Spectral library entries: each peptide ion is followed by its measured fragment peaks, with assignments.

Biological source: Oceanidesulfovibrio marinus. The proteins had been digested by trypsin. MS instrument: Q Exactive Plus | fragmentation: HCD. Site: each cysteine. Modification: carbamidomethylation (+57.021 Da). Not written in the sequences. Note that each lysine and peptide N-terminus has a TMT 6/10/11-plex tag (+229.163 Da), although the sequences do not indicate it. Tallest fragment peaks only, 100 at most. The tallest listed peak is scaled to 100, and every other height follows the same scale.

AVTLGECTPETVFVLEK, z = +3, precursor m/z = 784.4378
102.055;6 <imm. E>
117.947;3
117.952;1
120.081;9 <imm. F>
133.043;7 <imm. C(cam)>
171.076;5
173.128;3 <int VT-CO>
185.165;2 <int VL-CO>
187.071;7 <int GE>
199.072;2
199.108;9 <int TP>
201.123;4 <int VT>
213.087;2
213.160;2 <int VL>
219.149;10 <int VF-CO>
227.103;26 <int PE>
230.170;13 <whole tag>
247.144;10 <int VF>
256.093;6
262.085;2 <int CT>
284.124;4
292.129;2
298.702;2
300.155;6 <int LGE>
301.207;3 <b1>
309.705;2 <y3++>
310.139;100 <int TPE-H2O>
328.150;26 <int TPE>
336.217;4
348.192;3 <int TVF>
375.273;2
376.275;55 <y1>
381.212;5
383.192;2
399.224;4
400.275;9 <b2>
400.740;7
409.208;10
411.187;6
427.218;5 <int PETV>
429.197;2 <int TPET>
435.250;9
462.198;2
476.768;6
480.754;2
483.311;2 <b3-H2O>
485.774;20
487.308;5 <y2-H2O>
501.323;11 <b3>
504.315;3
505.318;72 <y2>
511.298;2
525.295;2
531.279;3
546.292;2
556.277;3
571.218;2
574.287;4 <int PETVF>
589.816;3
596.396;2 <b4-H2O>
600.391;2 <y3-H2O>
614.408;22 <b4>
617.398;3
618.402;80 <y3>
631.335;11
635.322;2
636.873;2 <y9-H2O++>
640.339;3
644.326;2
645.879;2 <y9++>
671.429;15 <b5>
673.355;2 <int PETVFV>
676.840;5
685.845;8
694.851;4
699.459;2 <y4-H2O>
717.471;40 <y4>
735.380;16
772.479;3 <a6>
800.472;29 <b6>
846.528;2 <y5-H2O>
863.537;2
864.539;56 <y5>
869.493;9
932.511;3 <a7>
960.503;19 <b7>
963.607;9 <y6>
970.541;6
1017.525;6
1033.556;5 <a8>
1043.541;8 <b8-H2O>
1060.546;3
1061.551;83 <b8>
1064.656;5 <y7>
1193.698;2 <y8>
1287.648;4 <b10>
1290.752;11 <y9>
1370.685;6 <b11-H2O>
1388.699;3 <b11>
1487.759;2 <b12>
ID confidence: high

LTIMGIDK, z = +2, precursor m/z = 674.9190
102.055;5
103.055;2
110.071;4
120.081;100
136.076;4
153.066;2
171.076;5
172.072;3
173.128;8
173.149;3
175.119;4
175.156;2
177.102;2
185.092;6
199.071;2
201.123;6
205.097;7
210.087;3
213.087;4
216.098;3
217.082;4
219.149;2
228.098;3
229.093;3
229.118;2
229.155;2
230.170;43 <whole tag>
231.098;3
248.180;4
273.212;4
274.118;6
300.119;5
301.207;16
313.726;3
315.259;4 <a1>
318.129;2
330.142;2
341.145;2
343.254;9 <b1>
345.140;2
375.273;3
376.275;67 <y1>
386.297;4
387.260;4
414.291;46
415.769;5
444.301;5 <b2>
473.328;4
487.307;9
491.303;4 <y2>
499.380;5
505.318;67
520.260;2
520.928;2
526.374;2
527.375;76
542.323;2
546.382;3
551.328;4
557.385;4 <b3>
558.609;5
558.941;4
582.302;3
582.634;3
598.451;3
604.387;21 <y3>
611.645;2
625.445;3
626.444;70
652.901;2
654.325;4
654.659;5
661.408;8 <y4>
663.657;2
663.990;3
665.914;2 <parent-H2O++>
682.671;2
683.002;2
684.319;3
688.008;3
688.342;4
688.423;4 <b4>
691.672;3
705.435;17
773.512;10
779.381;2
792.449;4 <y5>
816.470;2
830.535;12
834.479;4
899.555;4
903.498;3
917.566;4
921.509;10
973.561;3 <b7>
1006.582;5 <y7>
1119.664;2
1190.706;4
1193.714;3
1194.705;3
ID confidence: high

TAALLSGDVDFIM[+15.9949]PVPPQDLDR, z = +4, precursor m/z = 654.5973
101.071;3 <imm. Q>
104.053;8 <imm. M>
120.081;40 <imm. F>
136.076;32
145.061;3 <int SG>
159.091;11
169.133;37 <int PV-CO>
175.119;13 <y1>
180.102;6
181.097;3
183.113;3 <int LS-H2O>
187.108;4 <int DV-CO>
197.128;5 <int PV>
201.123;5 <int LS>
215.103;4 <int DV>
230.170;15 <whole tag>
235.108;4 <int DF-CO>
244.091;4 <int QD>
245.095;8 <int M[+15.9949]P>
248.180;3
260.087;15 <int SGD>
261.126;6 <int IM[+15.9949]>
261.159;3 <int FI>
263.102;6 <int DF>
263.139;3
272.124;3 <int GDV>
276.134;3
304.150;6
311.171;5
316.167;5
330.129;3 <int DVD>
343.254;5
344.163;9 <int M[+15.9949]PV>
350.234;8
359.027;3
359.119;6
360.028;4
361.026;3
372.187;5 <y6++>
373.172;4 <int LSGD>
376.186;13 <int DFI>
376.275;47
384.743;3
387.150;3 <int GDVD>
393.749;10
402.254;5 <b2>
403.230;9 <y3>
408.194;6 <int FIM[+15.9949]>
410.239;7
420.714;20 <y7++>
427.780;4
447.314;4
456.171;3
456.291;10
470.768;4
472.202;4 <int QDLD>
473.292;41 <b3>
473.329;15
474.182;5
489.359;42
491.809;3
516.242;3
523.222;8 <int DFIM[+15.9949]>
527.375;5
546.382;5
558.381;5 <a4>
574.375;7
577.816;8
585.373;5
586.375;100 <b4>
588.428;16
612.428;5
621.250;3
626.352;3
630.867;3
651.350;3
666.309;8 <int PPQDLD>
699.460;35 <b5>
701.456;3
734.338;3
741.470;19
743.367;7 <y6>
744.447;4
751.490;5
773.387;13
786.489;6 <b6>
809.992;4
822.410;5 <y7-H2O>
840.420;92 <y7>
854.555;9
904.427;3
911.576;5
958.541;15 <b8>
1011.533;5
1032.486;5
1036.542;32 <y9>
1119.579;3 <y10-CH4SO>
1172.637;6 <b10>
1183.580;3 <y10>
1212.669;11
ID confidence: high

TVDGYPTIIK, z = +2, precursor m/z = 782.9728
110.071;8
120.081;16
136.076;20 <imm. Y>
143.118;14
155.081;52
157.133;6
158.092;6
171.112;16
175.119;37
176.159;15
199.107;8
215.103;8
220.463;9
230.170;86 <whole tag>
240.170;52
248.180;30
254.149;13
261.123;6
262.151;13
268.165;21
286.139;24
329.238;9
331.217;34 <b1>
333.187;18
341.144;6
375.200;16
376.275;92 <y1>
399.149;10
402.289;6 <a2>
404.224;23
413.200;12
430.285;19 <b2>
439.182;7
455.796;6
458.280;6
469.794;14
478.193;7
489.359;37 <y2>
493.605;9
493.938;8
496.203;25
496.250;11
505.313;26
512.611;15
512.945;10
513.280;8
518.949;7
545.312;91 <b3>
546.378;11
554.847;20
576.392;6
587.323;9
590.365;11
602.335;18 <b4>
602.440;8 <y3>
612.298;12
618.403;6
622.292;16
647.880;14
652.340;6
705.392;19
705.894;21
717.445;12
737.319;8
737.401;24 <a5>
738.322;11
748.909;12
749.394;76
750.865;6
760.960;9
765.397;57 <b5>
768.413;29
773.967;26 <parent-H2O++>
777.419;100
800.543;69 <y5>
808.358;15
809.361;17
819.963;11
833.960;29
834.463;38
848.434;18
869.479;23
877.451;36
938.412;7
947.470;6
955.427;34
956.428;56
977.027;6
978.550;9
992.477;24
1020.628;44 <y7>
1076.589;10 <b8>
1105.564;7
1126.526;6
1135.651;11 <y8>
1189.670;9 <b9>
1234.724;7 <y9>
1406.807;15
1407.809;29
1410.807;10
ID confidence: high

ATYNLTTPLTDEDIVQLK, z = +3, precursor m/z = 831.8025
120.081;1
136.076;1 <imm. Y>
159.092;1
183.149;5
185.092;2
185.165;1
197.128;2
199.108;1
211.144;4
213.159;1
217.082;3
227.103;1
228.134;2
230.170;8 <whole tag>
245.077;2
294.181;1 <int TPL-H2O>
299.061;1
300.207;2
303.178;1
312.191;5 <int TPL>
331.217;1
340.184;1
346.125;1 <int TDE>
355.069;3
359.212;8
360.103;2 <int DED>
376.275;32 <y1>
396.726;1
402.254;2 <b2>
409.207;2
427.218;5 <int PLTD>
429.732;2
438.245;3
444.302;2
461.151;4 <int TDED>
472.296;11
479.763;3
488.768;6
489.359;19 <y2>
515.339;2
518.779;2
523.696;1
543.334;20
556.261;2 <int PLTDE>
565.318;3 <b3>
573.230;2
573.732;2
586.374;2
599.408;1 <y3-H2O>
600.392;4 <y3-NH3>
613.369;2
614.371;40
617.418;20 <y3>
636.391;3
653.278;3
671.288;15 <int PLTDED>
679.361;8 <b4>
716.487;17 <y4>
723.425;2
733.444;11
750.433;1 <y11++>
750.932;1 <y11++ iso1>
756.377;1
760.441;4
761.439;100
764.451;1 <a5>
772.336;2
784.373;2
788.486;2
792.446;7 <b5>
804.482;12
814.906;1
820.288;1
829.571;3 <y5>
875.482;3 <b6-H2O>
893.492;9 <b6>
944.598;3 <y6>
950.513;3
966.547;1 <a7>
976.530;7 <b7-H2O>
994.540;21 <b7>
1036.552;5
1046.383;2
1073.647;1 <y7>
1145.451;2
1188.672;2 <y8>
1204.677;3 <b9>
1289.719;2 <y9>
1499.847;2 <y11>
1664.826;1 <b13>
ID confidence: high

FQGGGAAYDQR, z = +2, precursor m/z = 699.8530
101.071;1 <imm. Q>
112.087;2 <imm. R-NH3>
121.833;1
136.076;4 <imm. Y>
157.108;1 <y1-H2O>
158.092;2 <y1-NH3>
174.957;1
174.967;1
175.119;10 <y1>
176.159;1
220.579;1
225.043;1
230.170;16 <whole tag>
239.094;2
244.093;2 <int DQ>
248.180;2
250.118;1
267.156;1
268.140;2
269.124;2
285.166;4 <y2-H2O>
286.150;8 <y2-NH3>
303.177;100 <y2>
349.243;5 <a1>
377.238;10 <b1>
384.150;2
401.177;2 <y3-NH3>
433.296;2
477.301;1 <a2>
504.334;1
505.297;7 <b2>
562.318;2 <b3>
619.359;3
636.371;1
667.330;4
667.839;2
668.345;10
676.361;3 <b5>
690.846;1 <parent-H2O++>
691.340;4 <parent-NH3++>
719.404;1 <a6>
747.397;6 <b6>
818.434;8 <b7>
894.405;4 <y9>
981.497;3 <b8>
1005.437;1 <y10-NH3>
1022.463;4 <y10>
1095.525;1
1096.525;34 <b9>
1169.531;2
1224.572;1 <b10>
1240.567;4
1241.570;7
1244.578;4
ID confidence: high